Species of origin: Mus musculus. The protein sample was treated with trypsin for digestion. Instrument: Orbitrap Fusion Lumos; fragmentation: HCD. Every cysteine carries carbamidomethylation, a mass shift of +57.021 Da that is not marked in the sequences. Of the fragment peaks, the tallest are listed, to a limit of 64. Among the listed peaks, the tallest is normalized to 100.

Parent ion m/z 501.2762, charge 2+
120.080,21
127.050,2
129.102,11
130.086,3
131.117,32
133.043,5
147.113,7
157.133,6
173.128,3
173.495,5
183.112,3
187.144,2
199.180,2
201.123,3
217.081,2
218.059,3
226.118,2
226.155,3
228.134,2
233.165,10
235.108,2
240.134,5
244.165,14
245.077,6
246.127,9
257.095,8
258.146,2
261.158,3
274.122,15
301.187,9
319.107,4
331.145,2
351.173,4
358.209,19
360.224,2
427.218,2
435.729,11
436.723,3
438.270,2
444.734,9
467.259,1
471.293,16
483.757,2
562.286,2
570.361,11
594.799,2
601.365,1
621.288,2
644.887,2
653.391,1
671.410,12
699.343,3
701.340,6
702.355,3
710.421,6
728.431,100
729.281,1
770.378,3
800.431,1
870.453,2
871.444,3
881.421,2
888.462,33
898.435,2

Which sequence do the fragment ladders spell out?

Given a precursor m/z of 501.2762 and a charge of 2+, the neutral mass equals 1000.538 Da.

y series, C-terminal residue first, counted from water plus a proton (19.018):
y1 147.113: +128.095 = K
y2 244.165: +97.052 = P
y3 301.187: +57.022 = G
y4 358.209: +57.022 = G
y5 471.293: +113.084 = L/I
y6 570.361: +99.068 = V
y7 671.410: +101.049 = T
y8 728.431: +57.021 = G
y9 888.462: +160.031 = C(+57.02)
Remaining mass between the last y ion and MH+: 113.08 = L/I

From a start of one proton (1.007), the b ions read from the N-terminal end:
b2 274.122: +273.115 = maybe C(+57.02) + L/I, or S + W; order not shown
b3 331.145: +57.023 = G

Peptide matched to the spectrum: LCGTVLGGPK, computed mass 1000.538 Da. The masses do not tell L from I, so that choice is not read from the ladders.

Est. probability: 0.99
Ion assignments:
y1-H2O 129.102
y1-NH3 130.086
Imm-C(cam) 133.043
y1 147.113
internal-TV-CO 173.128
internal-TV-H2O 183.112
internal-TV 201.123
internal-CG 218.059
y2-H2O 226.155
internal-LGG 228.134
internal-GTV-H2O 240.134
y2 244.165
a2 246.127
internal-GTV 258.146
b2 274.122
y3 301.187
internal-CGT 319.107
b3 331.145
y4 358.209
y9-H2O^2+ 435.729
y9^2+ 444.734
y5 471.293
y6 570.361
y7 671.410
y8-H2O 710.421
y8 728.431
y9-H2O 870.453
y9 888.462